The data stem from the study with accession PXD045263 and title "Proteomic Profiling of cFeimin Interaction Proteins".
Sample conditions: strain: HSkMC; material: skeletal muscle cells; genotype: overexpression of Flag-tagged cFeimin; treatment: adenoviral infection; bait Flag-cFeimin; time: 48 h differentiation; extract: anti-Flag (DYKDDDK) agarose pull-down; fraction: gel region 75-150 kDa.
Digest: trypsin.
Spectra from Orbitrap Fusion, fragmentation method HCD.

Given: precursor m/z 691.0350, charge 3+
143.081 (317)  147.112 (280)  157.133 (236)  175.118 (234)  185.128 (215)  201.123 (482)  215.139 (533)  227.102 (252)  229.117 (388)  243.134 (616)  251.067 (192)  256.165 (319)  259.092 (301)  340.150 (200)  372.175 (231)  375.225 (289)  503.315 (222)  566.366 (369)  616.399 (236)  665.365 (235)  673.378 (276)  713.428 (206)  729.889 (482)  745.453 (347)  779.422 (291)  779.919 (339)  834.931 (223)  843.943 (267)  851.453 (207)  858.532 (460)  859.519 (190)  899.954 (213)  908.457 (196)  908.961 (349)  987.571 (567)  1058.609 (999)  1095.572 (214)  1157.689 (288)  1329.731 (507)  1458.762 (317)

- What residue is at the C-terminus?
  Lysine, written K.

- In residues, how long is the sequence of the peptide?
  It has 19 residues.

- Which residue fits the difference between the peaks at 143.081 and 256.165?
  Gap 113.084: leucine or isoleucine (L/I), residue mass 113.084.

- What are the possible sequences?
  AALEEVEGDVAELELKLDK (0.99)

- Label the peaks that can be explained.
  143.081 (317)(b2)  147.112 (280)(y1)  157.133 (236)(int AL-CO)  175.118 (234)(unassigned)  185.128 (215)(int AL)  201.123 (482)(int EV-CO)  215.139 (533)(int LE-CO)  227.102 (252)(unassigned)  229.117 (388)(int EV)  243.134 (616)(int LE)  251.067 (192)(unassigned)  256.165 (319)(b3)  259.092 (301)(int EE)  340.150 (200)(unassigned)  372.175 (231)(int LEE)  375.225 (289)(y3)  503.315 (222)(y4)  566.366 (369)(unassigned)  616.399 (236)(y5)  665.365 (235)(y12(2+))  673.378 (276)(unassigned)  713.428 (206)(unassigned)  729.889 (482)(y13(2+))  745.453 (347)(y6)  779.422 (291)(y14(2+))  779.919 (339)(y14(2+) isotope)  834.931 (223)(y15-H2O(2+))  843.943 (267)(y15(2+))  851.453 (207)(unassigned)  858.532 (460)(y7)  859.519 (190)(unassigned)  899.954 (213)(y16-NH3(2+))  908.457 (196)(y16(2+))  908.961 (349)(y16(2+) isotope)  987.571 (567)(y8)  1058.609 (999)(y9)  1095.572 (214)(unassigned)  1157.689 (288)(y10)  1329.731 (507)(y12)  1458.762 (317)(y13)

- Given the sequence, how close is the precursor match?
  We calculate m/z 691.0317, so the error is +4.8 ppm.